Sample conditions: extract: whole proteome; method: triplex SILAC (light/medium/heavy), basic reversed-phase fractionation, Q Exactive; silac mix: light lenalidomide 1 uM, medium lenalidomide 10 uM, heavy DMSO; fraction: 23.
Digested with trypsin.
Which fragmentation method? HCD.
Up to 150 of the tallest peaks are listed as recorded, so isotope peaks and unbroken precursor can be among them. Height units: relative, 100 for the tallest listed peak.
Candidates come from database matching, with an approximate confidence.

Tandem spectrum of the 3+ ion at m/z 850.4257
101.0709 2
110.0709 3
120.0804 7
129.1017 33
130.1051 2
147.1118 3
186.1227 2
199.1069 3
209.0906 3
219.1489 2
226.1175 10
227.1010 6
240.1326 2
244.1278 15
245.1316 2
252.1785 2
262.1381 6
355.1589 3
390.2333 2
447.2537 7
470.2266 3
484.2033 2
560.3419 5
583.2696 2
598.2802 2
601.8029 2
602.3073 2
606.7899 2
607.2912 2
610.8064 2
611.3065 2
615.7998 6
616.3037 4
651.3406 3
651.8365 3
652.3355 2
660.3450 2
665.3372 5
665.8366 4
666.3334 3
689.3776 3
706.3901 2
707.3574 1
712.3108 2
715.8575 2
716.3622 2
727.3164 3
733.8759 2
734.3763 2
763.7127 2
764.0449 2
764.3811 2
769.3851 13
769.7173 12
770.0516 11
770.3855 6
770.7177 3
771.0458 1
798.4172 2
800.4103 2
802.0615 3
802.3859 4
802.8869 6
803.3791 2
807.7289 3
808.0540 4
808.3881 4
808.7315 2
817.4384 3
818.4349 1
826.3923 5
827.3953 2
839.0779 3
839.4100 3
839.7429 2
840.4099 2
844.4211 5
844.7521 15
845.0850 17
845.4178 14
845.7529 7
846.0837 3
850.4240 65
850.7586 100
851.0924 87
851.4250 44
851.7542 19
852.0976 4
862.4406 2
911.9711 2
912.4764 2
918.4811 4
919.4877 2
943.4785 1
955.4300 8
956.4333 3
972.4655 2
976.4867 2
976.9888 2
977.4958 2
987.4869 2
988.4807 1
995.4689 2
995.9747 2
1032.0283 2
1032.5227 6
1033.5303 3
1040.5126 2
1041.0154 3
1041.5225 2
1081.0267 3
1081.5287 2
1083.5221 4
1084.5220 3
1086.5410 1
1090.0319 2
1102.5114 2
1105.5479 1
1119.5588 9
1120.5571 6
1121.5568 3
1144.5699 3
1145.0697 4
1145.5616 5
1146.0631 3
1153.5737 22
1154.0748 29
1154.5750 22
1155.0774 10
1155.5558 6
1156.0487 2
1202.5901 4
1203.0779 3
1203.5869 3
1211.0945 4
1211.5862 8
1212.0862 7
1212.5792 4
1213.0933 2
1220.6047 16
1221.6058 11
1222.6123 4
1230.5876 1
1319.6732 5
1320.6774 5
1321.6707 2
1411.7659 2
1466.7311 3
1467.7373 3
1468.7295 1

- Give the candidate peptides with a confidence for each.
  - KDPEQEVEKFVTSNTQELGKDK (confident)

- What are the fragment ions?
  147.11: y1 +K
262.14: y2 +D
390.23: y3 +K
447.25: y4 +G
560.34: y5 +L
689.38: y6 +E
817.44: y7 +Q
918.48: y8 +T
1032.52: y9 +N
1119.56: y10 +S
1220.60: y11 +T
610.81: y11^2
1319.67: y12 +V
660.35: y12^2
1466.73: y13 +F
733.88: y13^2
862.44: y15^2 +EK
911.97: y16^2 +V
976.49: y17^2 +E
1040.51: y18^2 +Q
1153.57: y20^2 +PE
769.39: y20^3
1211.09: y21^2 +D
807.73: y21^3
244.13: b2 +KD
470.23: b4 +PE
598.28: b5 +Q
727.32: b6 +E
826.39: b7 +V
955.43: b8 +E
1083.52: b9 +K
1230.59: b10 +F
615.80: b10^2
665.34: b11^2 +V
715.86: b12^2 +T
995.47: b17^2
1144.57: b20^2 +LGK
129.10: y1-H2O
800.41: y7-NH3
1202.59: y11-H2O
601.80: y11-H2O^2
651.34: y12-H2O^2
226.12: b2-H2O
227.10: b2-NH3
355.16: b6-H2O^2
606.79: b10-H2O^2
607.29: b10-NH3^2
844.42: precursor-H2O^3
844.75: precursor-NH3^3
850.42: precursor^3
186.12: internal GK
484.20: internal PEQE
583.27: internal PEQEV
712.31: internal PEQEVE
101.07: imm. Q
120.08: imm. F
130.11: y1-H2O M+1
245.13: b2 M+1
602.31: y11-H2O^2 M+1
611.31: y11^2 M+1
616.30: b10^2 M+1
651.84: y12-H2O^2 M+1
652.34: y12-H2O^2 M+2
665.84: b11^2 M+1
666.33: b11^2 M+2
716.36: b12^2 M+1
734.38: y13^2 M+1
769.72: y20^3 M+1
770.05: y20^3 M+2
770.39: y20^3 M+3
818.43: y7 M+1
827.40: b7 M+1
845.09: precursor-NH3^3 M+1
845.42: precursor-NH3^3 M+2
845.75: precursor-NH3^3 M+3
850.76: precursor^3 M+1
851.09: precursor^3 M+2
851.43: precursor^3 M+3
912.48: y16^2 M+1
919.49: y8 M+1
956.43: b8 M+1
976.99: y17^2 M+1
977.50: y17^2 M+2
995.97: b17^2 M+1
1033.53: y9 M+1
1041.02: y18^2 M+1
1041.52: y18^2 M+2
1084.52: b9 M+1
1120.56: y10 M+1
1121.56: y10 M+2
1145.07: b20^2 M+1
1145.56: b20^2 M+2
1146.06: b20^2 M+3
1154.07: y20^2 M+1
1154.58: y20^2 M+2
1155.08: y20^2 M+3
1203.59: y11-H2O M+1
1211.59: y21^2 M+1
1212.09: y21^2 M+2
1212.58: y21^2 M+3
1221.61: y11 M+1
1222.61: y11 M+2
1320.68: y12 M+1
1321.67: y12 M+2
1467.74: y13 M+1
1468.73: y13 M+2